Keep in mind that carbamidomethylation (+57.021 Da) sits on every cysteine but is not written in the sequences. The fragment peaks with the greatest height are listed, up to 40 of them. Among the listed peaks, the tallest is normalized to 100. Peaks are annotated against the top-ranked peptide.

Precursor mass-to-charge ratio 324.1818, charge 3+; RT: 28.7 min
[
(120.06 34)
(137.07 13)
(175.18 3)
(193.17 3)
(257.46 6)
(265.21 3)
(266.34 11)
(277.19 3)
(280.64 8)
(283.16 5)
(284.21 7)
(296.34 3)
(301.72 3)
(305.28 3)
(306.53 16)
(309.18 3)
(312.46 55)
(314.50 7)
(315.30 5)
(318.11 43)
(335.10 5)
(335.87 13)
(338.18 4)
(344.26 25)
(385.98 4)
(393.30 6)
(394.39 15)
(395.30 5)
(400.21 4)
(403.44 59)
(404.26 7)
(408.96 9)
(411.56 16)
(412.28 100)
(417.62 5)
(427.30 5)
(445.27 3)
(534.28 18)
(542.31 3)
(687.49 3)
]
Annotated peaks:
283.16 y2 +QK[Label:13C(6)15N(2)]
687.49 y5 +FEQ
344.26 y5++
412.28 y6++ +K[Label:13C(6)15N(2)]
284.21 b2 +FK[Label:13C(6)15N(2)]
280.64 b4++ +FE
408.96 b6++ +QQ
137.07 y1-H2O
265.21 y2-H2O
393.30 y3-H2O
542.31 b4-H2O
266.34 b2-H2O or y2-NH3
335.87 b5-H2O++ or y5-NH3++
403.44 a3 or y6-H2O++
318.11 precursor-H2O+++
120.06 immonium F
Leading candidate: FK[Label:13C(6)15N(2)]FEQQK[Label:13C(6)15N(2)]
ID confidence: 98%
Close rivals: none
Modifications: a heavy SILAC label on K2 and a heavy SILAC label on K7
Formula: C33[13C]12H67N7[15N]4O12
Precursor error: -1.9 ppm
Intensity explained: 63%
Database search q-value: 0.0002
Source protein: Translation initiation factor IF-3 (infC, A6QHL4)
Position in protein: 69-75
Observed mass: 969.524 Da
Order taken from the database: F3-E4

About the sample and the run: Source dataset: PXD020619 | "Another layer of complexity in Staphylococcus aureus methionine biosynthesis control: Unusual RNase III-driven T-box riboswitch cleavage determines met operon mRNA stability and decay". The biological material was derived from Staphylococcus aureus subsp. aureus str. Newman. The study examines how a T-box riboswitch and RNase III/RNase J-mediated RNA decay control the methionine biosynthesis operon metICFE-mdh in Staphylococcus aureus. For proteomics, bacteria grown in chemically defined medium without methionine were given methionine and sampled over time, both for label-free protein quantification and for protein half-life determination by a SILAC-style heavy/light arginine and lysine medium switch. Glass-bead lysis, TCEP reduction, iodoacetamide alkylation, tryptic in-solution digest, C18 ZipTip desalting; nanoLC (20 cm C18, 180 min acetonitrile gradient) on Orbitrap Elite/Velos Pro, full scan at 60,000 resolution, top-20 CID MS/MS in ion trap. The protease here was trypsin. MS/MS fragmentation: CID. Fragment tolerance: 0.5 m/z.